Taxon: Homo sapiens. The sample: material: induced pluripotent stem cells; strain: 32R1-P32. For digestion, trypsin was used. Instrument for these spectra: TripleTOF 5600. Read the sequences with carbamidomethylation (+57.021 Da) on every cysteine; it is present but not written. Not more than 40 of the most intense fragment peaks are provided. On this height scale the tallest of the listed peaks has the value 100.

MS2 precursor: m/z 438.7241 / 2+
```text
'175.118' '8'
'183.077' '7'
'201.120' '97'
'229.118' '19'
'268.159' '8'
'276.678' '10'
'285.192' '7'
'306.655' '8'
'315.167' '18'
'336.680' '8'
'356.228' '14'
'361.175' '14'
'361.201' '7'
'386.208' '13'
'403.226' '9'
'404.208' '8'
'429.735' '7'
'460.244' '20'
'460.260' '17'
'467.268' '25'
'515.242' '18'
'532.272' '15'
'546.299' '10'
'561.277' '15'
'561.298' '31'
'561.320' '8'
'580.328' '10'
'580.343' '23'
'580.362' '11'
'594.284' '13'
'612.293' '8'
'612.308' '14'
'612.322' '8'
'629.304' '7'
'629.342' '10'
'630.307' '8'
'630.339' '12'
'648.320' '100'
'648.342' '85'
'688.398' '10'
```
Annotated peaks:
mz,ion
175.118,y1
460.244,y4
561.298,y5
229.118,b2
201.120,a2
Assignment: DLSTVADR (95%)
Theoretical neutral mass: 875.4349 Da
Cleavages seen: 4 of 7
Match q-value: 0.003
Precursor neutral mass: 875.434 Da
Residues the ladder does not order: D1-L2, V5-D7